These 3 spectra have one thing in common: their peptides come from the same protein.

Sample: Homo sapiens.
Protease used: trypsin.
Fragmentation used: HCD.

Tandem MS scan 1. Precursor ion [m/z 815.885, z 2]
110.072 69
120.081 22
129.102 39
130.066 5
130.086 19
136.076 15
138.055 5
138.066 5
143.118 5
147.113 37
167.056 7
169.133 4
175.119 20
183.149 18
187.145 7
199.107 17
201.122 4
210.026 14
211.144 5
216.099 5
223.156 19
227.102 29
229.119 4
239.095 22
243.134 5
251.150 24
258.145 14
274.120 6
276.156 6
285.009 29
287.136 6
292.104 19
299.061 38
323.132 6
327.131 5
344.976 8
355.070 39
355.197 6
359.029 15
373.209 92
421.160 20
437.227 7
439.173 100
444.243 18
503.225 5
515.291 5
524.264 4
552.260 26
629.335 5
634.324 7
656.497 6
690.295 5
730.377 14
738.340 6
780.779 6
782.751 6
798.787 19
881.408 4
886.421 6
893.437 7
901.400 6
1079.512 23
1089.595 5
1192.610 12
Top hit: DWHLWYTNAAPEK (firm)
Interpreted peaks:
147.113  y1
276.156  y2
373.209  y3
444.243  y4
515.291  y5
629.335  y6
730.377  y7
893.437  y8
1079.512  y9
1192.610  y10
439.173  b3
552.260  b4
738.340  b5
901.400  b6
129.102  y1-18
130.086  y1-17
258.145  y2-18
355.197  y3-18
421.160  b3-18
274.120  a2
524.264  a4
199.107  PE-28 internal
216.099  TN internal
223.156  HL-28 internal
227.102  PE internal
251.150  HL internal
287.136  TNA internal
110.072  imm H
136.076  imm Y

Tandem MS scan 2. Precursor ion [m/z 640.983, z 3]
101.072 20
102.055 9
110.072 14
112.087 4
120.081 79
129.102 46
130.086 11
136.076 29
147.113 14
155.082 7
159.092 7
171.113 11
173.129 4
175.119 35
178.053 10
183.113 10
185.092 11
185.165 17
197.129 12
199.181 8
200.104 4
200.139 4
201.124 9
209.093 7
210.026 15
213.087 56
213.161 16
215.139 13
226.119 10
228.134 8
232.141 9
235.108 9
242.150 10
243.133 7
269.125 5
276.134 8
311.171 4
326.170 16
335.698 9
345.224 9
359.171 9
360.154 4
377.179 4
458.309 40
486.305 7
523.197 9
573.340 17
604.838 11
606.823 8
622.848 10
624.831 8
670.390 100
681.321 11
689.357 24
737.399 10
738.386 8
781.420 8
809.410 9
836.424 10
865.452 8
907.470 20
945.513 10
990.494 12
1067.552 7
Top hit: IGAYC(cam)AQPDFQPDIIGR (firm)
Interpreted peaks:
175.119  y1
232.141  y2
345.224  y3
458.309  y4
573.340  y5
670.390  y6
335.698  y6^2
945.513  y8
171.113  b2
242.150  b3
781.420  y7-17
326.170  PDI internal
360.154  PDF internal
523.197  YC(cam)AQ internal
101.072  imm Q
112.087  imm R-17
120.081  imm F
136.076  imm Y

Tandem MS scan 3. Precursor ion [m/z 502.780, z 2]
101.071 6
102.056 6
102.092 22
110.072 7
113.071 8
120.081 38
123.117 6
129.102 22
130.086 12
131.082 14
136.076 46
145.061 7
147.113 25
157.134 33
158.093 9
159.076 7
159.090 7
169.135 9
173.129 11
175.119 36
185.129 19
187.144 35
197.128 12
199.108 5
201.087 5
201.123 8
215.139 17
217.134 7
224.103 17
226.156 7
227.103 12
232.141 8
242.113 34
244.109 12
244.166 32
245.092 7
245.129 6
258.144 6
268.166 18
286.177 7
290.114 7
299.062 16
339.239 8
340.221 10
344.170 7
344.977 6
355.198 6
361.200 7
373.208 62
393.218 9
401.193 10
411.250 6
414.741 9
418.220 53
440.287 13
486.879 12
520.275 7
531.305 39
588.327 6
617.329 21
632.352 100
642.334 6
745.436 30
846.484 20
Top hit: ASTLTIGWR (firm)
Interpreted peaks:
175.119  y1
361.200  y2
418.220  y3
531.305  y4
632.352  y5
745.436  y6
846.484  y7
159.076  b2
373.208  b4
158.093  y1-17
344.170  y2-17
401.193  y3-17
414.741  y7-18^2
242.113  b3-18
355.198  b4-18
131.082  a2
187.144  TL-28 internal
197.128  TL-18 internal
215.139  TL internal
244.109  GW internal
159.090  imm W

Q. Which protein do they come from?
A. Dynein axonemal heavy chain 2 (DNAH2, Q9P225).